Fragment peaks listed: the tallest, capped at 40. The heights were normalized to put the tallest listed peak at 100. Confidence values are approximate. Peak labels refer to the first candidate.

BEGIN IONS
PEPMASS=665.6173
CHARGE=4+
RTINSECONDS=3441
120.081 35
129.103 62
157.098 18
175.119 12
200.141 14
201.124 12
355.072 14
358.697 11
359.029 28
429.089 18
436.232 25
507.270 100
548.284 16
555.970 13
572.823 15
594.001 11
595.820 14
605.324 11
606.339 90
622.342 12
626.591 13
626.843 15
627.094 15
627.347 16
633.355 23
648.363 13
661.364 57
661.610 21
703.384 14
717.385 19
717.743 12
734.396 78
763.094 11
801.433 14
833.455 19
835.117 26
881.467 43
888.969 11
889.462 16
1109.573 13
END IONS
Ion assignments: 120.081 is F immonium, 129.103 is a2, 157.098 is b2, 175.119 is y1, 201.124 is int VT, 436.232 is y3, 507.270 is y4, 548.284 is b10^2, 555.970 is b15^3, 595.820 is b11-H2O^2, 606.339 is y5, 626.591 is y21^4, 626.843 is y21^4+i, 627.094 is y21^4+2i, 627.347 is y21^4+3i, 661.364 is b12^2, 703.384 is b13-NH3^2, 734.396 is y6, 763.094 is y19^3, 801.433 is y20^3, 833.455 is b15^2, 835.117 is y21^3, 881.467 is y7, 1109.573 is y9
Assignment: GVTDHTQRLSIITKDLFQVAFNR
Posterior probability: 99%
Runners-up: nothing close
Theoretical neutral mass: 2658.4242 Da
Precursor mass error: +6.0 ppm
Source protein: Cytoplasmic dynein 1 heavy chain 1 (DYNC1H1, Q14204)
Residues: 3848-3870
Measured neutral mass: 2658.440 Da

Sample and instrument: The biological material was derived from Homo sapiens. The peptides result from digestion with trypsin. Fragmentation by HCD.